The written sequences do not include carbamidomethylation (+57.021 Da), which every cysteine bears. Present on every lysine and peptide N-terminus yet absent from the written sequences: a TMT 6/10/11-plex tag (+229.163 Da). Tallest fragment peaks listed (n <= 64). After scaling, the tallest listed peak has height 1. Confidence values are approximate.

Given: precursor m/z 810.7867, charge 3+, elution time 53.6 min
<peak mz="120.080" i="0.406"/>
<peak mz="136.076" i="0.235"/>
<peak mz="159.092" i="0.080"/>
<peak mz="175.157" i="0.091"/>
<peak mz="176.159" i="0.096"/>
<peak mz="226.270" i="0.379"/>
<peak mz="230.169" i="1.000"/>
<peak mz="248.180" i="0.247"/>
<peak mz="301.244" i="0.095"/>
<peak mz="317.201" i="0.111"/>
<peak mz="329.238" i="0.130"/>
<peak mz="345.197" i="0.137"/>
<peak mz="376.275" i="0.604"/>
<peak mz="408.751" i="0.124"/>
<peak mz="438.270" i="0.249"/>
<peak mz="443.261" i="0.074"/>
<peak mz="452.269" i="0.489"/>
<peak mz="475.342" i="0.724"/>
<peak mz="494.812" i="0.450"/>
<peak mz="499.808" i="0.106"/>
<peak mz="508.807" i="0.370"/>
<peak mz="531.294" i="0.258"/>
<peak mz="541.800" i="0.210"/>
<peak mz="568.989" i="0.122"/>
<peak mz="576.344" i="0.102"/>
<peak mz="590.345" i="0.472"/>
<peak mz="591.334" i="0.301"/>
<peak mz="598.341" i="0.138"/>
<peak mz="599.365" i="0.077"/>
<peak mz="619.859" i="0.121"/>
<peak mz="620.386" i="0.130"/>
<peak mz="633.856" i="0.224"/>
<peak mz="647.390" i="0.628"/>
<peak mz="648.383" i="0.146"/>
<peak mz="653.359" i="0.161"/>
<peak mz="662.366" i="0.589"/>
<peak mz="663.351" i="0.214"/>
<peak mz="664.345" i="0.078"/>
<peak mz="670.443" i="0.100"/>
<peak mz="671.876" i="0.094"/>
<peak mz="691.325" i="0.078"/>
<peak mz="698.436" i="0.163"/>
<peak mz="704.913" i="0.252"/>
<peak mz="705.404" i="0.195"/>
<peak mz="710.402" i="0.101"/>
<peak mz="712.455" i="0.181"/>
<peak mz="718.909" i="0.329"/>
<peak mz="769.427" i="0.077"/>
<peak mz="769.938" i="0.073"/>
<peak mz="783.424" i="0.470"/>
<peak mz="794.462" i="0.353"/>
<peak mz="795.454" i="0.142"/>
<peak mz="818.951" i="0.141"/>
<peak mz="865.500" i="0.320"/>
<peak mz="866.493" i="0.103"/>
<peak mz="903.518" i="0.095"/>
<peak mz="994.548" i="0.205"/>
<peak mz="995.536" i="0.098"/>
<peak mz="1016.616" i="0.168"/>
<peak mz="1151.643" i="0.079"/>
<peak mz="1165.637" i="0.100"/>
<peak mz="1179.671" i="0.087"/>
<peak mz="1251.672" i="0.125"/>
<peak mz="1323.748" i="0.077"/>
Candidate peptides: {"DKNSIYSGLEAFGDVK": "99%"}
Modifications: only the fixed ones
Peak identities:
<peak mz="120.080" i="0.406"/> [immonium F]
<peak mz="136.076" i="0.235"/> [immonium Y]
<peak mz="159.092" i="0.080"/> [unassigned]
<peak mz="175.157" i="0.091"/> [unassigned]
<peak mz="176.159" i="0.096"/> [unassigned]
<peak mz="226.270" i="0.379"/> [unassigned]
<peak mz="230.169" i="1.000"/> [tag ion]
<peak mz="248.180" i="0.247"/> [unassigned]
<peak mz="301.244" i="0.095"/> [unassigned]
<peak mz="317.201" i="0.111"/> [a1]
<peak mz="329.238" i="0.130"/> [unassigned]
<peak mz="345.197" i="0.137"/> [b1]
<peak mz="376.275" i="0.604"/> [y1]
<peak mz="408.751" i="0.124"/> [b3++]
<peak mz="438.270" i="0.249"/> [unassigned]
<peak mz="443.261" i="0.074"/> [b4-H2O++]
<peak mz="452.269" i="0.489"/> [b4++]
<peak mz="475.342" i="0.724"/> [y2]
<peak mz="494.812" i="0.450"/> [unassigned]
<peak mz="499.808" i="0.106"/> [b5-H2O++]
<peak mz="508.807" i="0.370"/> [b5++]
<peak mz="531.294" i="0.258"/> [unassigned]
<peak mz="541.800" i="0.210"/> [unassigned]
<peak mz="568.989" i="0.122"/> [unassigned]
<peak mz="576.344" i="0.102"/> [unassigned]
<peak mz="590.345" i="0.472"/> [b6++]
<peak mz="591.334" i="0.301"/> [unassigned]
<peak mz="598.341" i="0.138"/> [unassigned]
<peak mz="599.365" i="0.077"/> [unassigned]
<peak mz="619.859" i="0.121"/> [unassigned]
<peak mz="620.386" i="0.130"/> [unassigned]
<peak mz="633.856" i="0.224"/> [b7++]
<peak mz="647.390" i="0.628"/> [y4]
<peak mz="648.383" i="0.146"/> [unassigned]
<peak mz="653.359" i="0.161"/> [b8-H2O++]
<peak mz="662.366" i="0.589"/> [b8++]
<peak mz="663.351" i="0.214"/> [unassigned]
<peak mz="664.345" i="0.078"/> [unassigned]
<peak mz="670.443" i="0.100"/> [unassigned]
<peak mz="671.876" i="0.094"/> [unassigned]
<peak mz="691.325" i="0.078"/> [unassigned]
<peak mz="698.436" i="0.163"/> [unassigned]
<peak mz="704.913" i="0.252"/> [unassigned]
<peak mz="705.404" i="0.195"/> [unassigned]
<peak mz="710.402" i="0.101"/> [b9-NH3++]
<peak mz="712.455" i="0.181"/> [unassigned]
<peak mz="718.909" i="0.329"/> [b9++]
<peak mz="769.427" i="0.077"/> [unassigned]
<peak mz="769.938" i="0.073"/> [unassigned]
<peak mz="783.424" i="0.470"/> [b10++]
<peak mz="794.462" i="0.353"/> [y5]
<peak mz="795.454" i="0.142"/> [unassigned]
<peak mz="818.951" i="0.141"/> [b11++]
<peak mz="865.500" i="0.320"/> [y6]
<peak mz="866.493" i="0.103"/> [unassigned]
<peak mz="903.518" i="0.095"/> [b4]
<peak mz="994.548" i="0.205"/> [y7]
<peak mz="995.536" i="0.098"/> [unassigned]
<peak mz="1016.616" i="0.168"/> [b5]
<peak mz="1151.643" i="0.079"/> [unassigned]
<peak mz="1165.637" i="0.100"/> [unassigned]
<peak mz="1179.671" i="0.087"/> [b6]
<peak mz="1251.672" i="0.125"/> [y10]
<peak mz="1323.748" i="0.077"/> [b8]

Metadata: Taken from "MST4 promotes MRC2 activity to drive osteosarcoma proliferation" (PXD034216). The sample comes from Homo sapiens. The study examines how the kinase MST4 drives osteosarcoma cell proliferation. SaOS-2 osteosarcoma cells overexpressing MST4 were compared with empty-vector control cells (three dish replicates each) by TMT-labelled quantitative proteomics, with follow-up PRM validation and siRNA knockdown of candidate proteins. Proteins were digested with trypsin. The spectra come from Orbitrap Fusion, and fragmentation was by HCD.